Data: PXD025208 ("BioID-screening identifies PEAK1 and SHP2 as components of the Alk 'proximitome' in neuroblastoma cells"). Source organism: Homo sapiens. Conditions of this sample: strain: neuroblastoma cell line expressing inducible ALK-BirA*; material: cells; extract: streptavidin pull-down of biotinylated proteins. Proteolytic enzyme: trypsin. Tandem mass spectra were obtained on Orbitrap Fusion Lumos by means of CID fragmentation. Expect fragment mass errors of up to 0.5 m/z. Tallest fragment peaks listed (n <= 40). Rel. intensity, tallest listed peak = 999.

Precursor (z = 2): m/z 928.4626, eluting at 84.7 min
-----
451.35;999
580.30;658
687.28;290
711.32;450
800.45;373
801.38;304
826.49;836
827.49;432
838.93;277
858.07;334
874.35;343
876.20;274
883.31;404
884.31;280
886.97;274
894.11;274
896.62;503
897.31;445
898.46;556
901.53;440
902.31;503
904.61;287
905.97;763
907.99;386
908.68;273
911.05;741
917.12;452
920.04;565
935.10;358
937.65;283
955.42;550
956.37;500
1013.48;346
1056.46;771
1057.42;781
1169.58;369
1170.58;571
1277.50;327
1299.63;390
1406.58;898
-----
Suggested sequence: TDDLLELTEDMEK(tmtpro)
Estimated confidence: confident
Calculated mass: 1854.9093 Da
Intensity explained: 33%
Bond coverage: 7 of 12
Taxon: Homo sapiens
Order not shown by the fragments: T1-E6
What each peak is: 451.35 (y1 +K(tmtpro)), 580.30 (y2 +E), 711.32 (y3 +M), 826.49 (y4 +D), 955.42 (y5 +E), 1056.46 (y6 +T), 1169.58 (y7 +L), 687.28 (b6), 800.45 (b7 +L), 901.53 (b8 +T), 827.49 (y4 isotope)